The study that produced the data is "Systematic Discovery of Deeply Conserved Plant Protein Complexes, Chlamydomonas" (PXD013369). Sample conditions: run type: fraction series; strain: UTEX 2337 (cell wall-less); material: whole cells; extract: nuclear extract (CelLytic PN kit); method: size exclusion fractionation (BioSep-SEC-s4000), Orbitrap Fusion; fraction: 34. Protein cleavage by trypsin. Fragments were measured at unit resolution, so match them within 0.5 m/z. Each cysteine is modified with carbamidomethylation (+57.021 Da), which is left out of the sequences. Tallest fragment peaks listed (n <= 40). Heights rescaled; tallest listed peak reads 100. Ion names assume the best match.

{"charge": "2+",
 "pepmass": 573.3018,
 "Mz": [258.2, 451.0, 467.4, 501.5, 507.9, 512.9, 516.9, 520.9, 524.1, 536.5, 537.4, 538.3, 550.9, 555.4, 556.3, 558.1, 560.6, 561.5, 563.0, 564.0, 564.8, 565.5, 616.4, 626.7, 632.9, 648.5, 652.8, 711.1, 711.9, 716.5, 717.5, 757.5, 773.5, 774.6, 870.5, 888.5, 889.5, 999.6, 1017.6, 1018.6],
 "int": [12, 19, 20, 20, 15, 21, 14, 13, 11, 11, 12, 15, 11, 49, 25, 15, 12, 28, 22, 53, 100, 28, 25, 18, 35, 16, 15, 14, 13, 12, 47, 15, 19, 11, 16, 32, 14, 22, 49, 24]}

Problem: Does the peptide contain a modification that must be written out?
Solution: No, nothing to report.

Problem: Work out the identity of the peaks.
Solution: y7 (773.5), y8 +D (888.5), y9 +E (1017.6), b2 +KE (258.2), b7 (757.5), b8 +I (870.5), b9 +E (999.6), b5-H2O or y5-H2O (555.4), p-H2O(2+) (564.0), y7 M+1 (774.6), y8 M+1 (889.5), y9 M+1 (1018.6)

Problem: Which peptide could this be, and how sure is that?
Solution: KEDAEALIEK
Match confidence: 0.99
Close rivals: nothing close

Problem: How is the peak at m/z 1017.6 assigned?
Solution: The ion observed at m/z 1017.6 is y9. It represents the last 9 residues (EDAEALIEK), charge 1+.